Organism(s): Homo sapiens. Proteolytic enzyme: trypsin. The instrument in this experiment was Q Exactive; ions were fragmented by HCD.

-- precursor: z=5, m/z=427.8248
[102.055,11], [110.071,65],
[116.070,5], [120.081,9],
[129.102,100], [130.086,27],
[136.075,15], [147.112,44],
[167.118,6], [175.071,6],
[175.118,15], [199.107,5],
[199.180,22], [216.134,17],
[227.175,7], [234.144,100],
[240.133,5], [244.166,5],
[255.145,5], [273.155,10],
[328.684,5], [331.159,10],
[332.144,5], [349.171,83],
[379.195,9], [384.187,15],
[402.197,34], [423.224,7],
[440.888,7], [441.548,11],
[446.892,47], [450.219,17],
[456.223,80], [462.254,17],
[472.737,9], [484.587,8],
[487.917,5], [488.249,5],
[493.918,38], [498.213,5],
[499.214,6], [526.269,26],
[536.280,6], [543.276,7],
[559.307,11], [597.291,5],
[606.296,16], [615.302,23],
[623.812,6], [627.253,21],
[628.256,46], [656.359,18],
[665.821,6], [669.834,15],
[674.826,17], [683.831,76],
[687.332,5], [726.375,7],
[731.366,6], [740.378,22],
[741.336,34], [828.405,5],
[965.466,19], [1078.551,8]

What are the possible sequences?
  GSKEPSTKEPSTHIPPLDSK (confidence 99%)

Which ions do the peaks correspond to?
immonium E at 102.055; immonium H at 110.071; y1-H2O at 129.102; y1-NH3 at 130.086; y1 at 147.112; y2-H2O at 216.134; y2 at 234.144; b3-H2O at 255.145; b3 at 273.155; y6²⁺ at 328.684; y3-H2O at 331.159; y3-NH3 at 332.144; y3 at 349.171; b4-H2O at 384.187; b4 at 402.197; internal-PPLD at 423.224; b13³⁺ at 456.223; y4 at 462.254; b9²⁺ at 472.737; b14³⁺ at 493.918; b15³⁺ at 526.269; internal-PSTHI at 536.280; internal-PSTKE at 543.276; y5 at 559.307; b12-H2O²⁺ at 606.296; b12²⁺ at 615.302; y6 at 656.359; b13-H2O²⁺ at 674.826; b13²⁺ at 683.831; b7 at 687.332; b14-H2O²⁺ at 731.366; b14²⁺ at 740.378

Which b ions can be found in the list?
b3, b4, b7, b9, b12, b13, b14 and b15.

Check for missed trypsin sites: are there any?
Yes, 2; the enzyme did not cut after K3 and K8.

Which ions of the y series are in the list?
y1, y2, y3, y4, y5 and y6.